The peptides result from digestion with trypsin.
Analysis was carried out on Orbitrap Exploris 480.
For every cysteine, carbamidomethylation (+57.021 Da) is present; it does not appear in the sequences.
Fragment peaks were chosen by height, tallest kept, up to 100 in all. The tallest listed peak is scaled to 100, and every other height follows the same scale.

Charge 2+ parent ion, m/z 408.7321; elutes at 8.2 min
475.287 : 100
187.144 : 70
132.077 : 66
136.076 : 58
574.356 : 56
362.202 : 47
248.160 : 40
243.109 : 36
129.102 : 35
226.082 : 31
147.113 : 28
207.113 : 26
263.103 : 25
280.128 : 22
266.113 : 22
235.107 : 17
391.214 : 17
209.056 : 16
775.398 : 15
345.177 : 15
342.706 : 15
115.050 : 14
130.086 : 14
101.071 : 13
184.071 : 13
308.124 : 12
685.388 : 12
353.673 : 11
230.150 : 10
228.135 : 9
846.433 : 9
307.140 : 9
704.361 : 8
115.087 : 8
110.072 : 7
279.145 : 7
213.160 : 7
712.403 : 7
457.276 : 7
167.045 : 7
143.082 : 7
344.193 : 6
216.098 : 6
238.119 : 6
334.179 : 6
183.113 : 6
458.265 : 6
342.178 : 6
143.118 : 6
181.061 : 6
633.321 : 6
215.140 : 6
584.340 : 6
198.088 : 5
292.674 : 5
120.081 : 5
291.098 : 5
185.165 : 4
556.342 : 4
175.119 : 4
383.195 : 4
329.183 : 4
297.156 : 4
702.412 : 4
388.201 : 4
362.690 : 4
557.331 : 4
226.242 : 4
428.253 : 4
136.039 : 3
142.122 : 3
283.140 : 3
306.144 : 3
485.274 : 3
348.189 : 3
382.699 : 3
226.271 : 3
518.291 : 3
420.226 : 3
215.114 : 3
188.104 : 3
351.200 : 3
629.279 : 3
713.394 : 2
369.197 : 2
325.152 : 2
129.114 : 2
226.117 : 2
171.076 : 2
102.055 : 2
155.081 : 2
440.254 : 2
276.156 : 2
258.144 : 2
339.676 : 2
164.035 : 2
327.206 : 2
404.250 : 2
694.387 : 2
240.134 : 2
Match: NQVLNTK [near certain]
Share of listed intensity explained: 43% | Bonds covered: 6 of 6 | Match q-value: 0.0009 | Residues the ladder does not order: none
Annotation: 101.071 (Q immonium), 129.102 (y1-H2O), 130.086 (y1-NH3), 147.113 (y1), 215.114 (a2), 226.082 (b2-NH3), 230.150 (y2-H2O), 243.109 (b2), 248.160 (y2), 325.152 (b3-NH3), 329.183 (internal LNT), 342.178 (b3), 342.706 (y6-H2O++), 344.193 (y3-H2O), 345.177 (y3-NH3), 362.202 (y3), 428.253 (internal VLNT), 457.276 (y4-H2O), 458.265 (y4-NH3), 475.287 (y4), 556.342 (y5-H2O), 557.331 (y5-NH3), 574.356 (y5), 685.388 (y6-NH3), 702.412 (y6)
Probable second peptide in the scan: TIYAAADNKEK, charge 3, m/z 408.55; its peaks: 215.140 (b2), 276.156 (y2), 404.250 (y3), 518.291 (y4), 633.321 (y5), 704.361 (y6), 775.398 (y7), 846.433 (y8)